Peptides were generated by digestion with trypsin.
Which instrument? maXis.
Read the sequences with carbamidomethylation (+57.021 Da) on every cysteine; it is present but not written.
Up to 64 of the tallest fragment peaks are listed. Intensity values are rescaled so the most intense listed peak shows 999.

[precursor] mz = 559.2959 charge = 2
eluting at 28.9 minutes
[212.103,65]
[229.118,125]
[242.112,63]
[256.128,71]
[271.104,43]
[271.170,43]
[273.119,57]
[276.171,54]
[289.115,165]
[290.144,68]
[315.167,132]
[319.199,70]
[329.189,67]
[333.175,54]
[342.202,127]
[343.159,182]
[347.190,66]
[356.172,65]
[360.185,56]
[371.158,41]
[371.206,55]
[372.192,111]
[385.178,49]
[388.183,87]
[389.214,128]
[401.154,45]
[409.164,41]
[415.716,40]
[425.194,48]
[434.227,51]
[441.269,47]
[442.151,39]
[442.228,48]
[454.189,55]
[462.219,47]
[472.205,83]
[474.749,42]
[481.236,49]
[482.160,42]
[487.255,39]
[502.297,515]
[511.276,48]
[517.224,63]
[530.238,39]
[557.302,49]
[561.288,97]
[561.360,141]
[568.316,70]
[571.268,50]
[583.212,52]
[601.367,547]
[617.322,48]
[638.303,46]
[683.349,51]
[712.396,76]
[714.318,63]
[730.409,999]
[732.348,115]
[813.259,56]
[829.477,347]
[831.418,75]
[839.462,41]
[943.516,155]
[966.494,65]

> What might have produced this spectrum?
SSNVEVIVDR
Confidence: 99%
Other contenders: none found

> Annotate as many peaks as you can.
730.41 y(6), 601.37 y(5), 502.30 y(4), 829.48 y(7), 343.16 internal-NVE, 289.12 b(3), 943.52 y(8), 389.21 y(3), 342.20 internal-EVI, 229.12 internal-VE, 372.19 y(3)-NH3, 388.18 b(4), 712.40 y(6)-H2O, 290.14 y(2), 517.22 b(5), 273.12 y(2)-NH3, 360.19 a(4), 371.21 y(3)-H2O, 442.23 internal-NVEV, 441.27 internal-VEVI, 271.10 b(3)-H2O, 371.16 b(4)-NH3

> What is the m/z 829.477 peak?
The peak at m/z 829.477 comes from y(7), that is, the last 7 residues (VEVIVDR), charge 1+.